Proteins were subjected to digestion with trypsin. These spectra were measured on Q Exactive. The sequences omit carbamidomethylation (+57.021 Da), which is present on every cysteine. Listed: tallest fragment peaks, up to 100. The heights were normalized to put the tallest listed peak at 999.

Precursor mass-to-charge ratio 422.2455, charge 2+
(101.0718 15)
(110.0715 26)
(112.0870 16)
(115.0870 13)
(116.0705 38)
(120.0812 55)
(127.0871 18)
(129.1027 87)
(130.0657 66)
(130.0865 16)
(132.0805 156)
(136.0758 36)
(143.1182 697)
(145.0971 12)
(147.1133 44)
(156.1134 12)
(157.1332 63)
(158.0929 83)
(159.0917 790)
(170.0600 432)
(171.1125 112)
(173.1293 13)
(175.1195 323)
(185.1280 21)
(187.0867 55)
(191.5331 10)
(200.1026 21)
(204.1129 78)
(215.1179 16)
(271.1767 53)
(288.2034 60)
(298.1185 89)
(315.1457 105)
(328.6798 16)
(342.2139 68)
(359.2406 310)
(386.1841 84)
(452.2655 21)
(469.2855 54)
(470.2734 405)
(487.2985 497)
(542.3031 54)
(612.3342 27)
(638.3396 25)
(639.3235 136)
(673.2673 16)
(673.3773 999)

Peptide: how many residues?
A total of 7 residues.

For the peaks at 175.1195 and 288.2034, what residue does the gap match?
It works out to 113.0839, which fits leucine or isoleucine (L/I) (residue mass 113.0841).

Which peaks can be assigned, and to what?
Q immonium (101.0718), R-NH3 immonium (112.0870), a2 (143.1182), internal AL-CO (157.1332), y1-NH3 (158.0929), W immonium (159.0917), b2 (171.1125), y1 (175.1195), internal AL (185.1280), internal QA (200.1026), y2-NH3 (271.1767), y2 (288.2034), internal WQ (315.1457), y5-NH3++ (328.6798), y3-NH3 (342.2139), y3 (359.2406), internal WQA (386.1841), y4-H2O (469.2855), y4-NH3 (470.2734), y4 (487.2985), y5 (673.3773)

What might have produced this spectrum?
* AVWQALR [99%]

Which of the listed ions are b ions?
b2.

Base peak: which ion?
That's y5 at m/z 673.3773, in other words the last 5 residues (WQALR), charge 1+.

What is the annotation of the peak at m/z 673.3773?
m/z 673.3773 corresponds to y5, i.e. the last 5 residues (WQALR), charge 1+.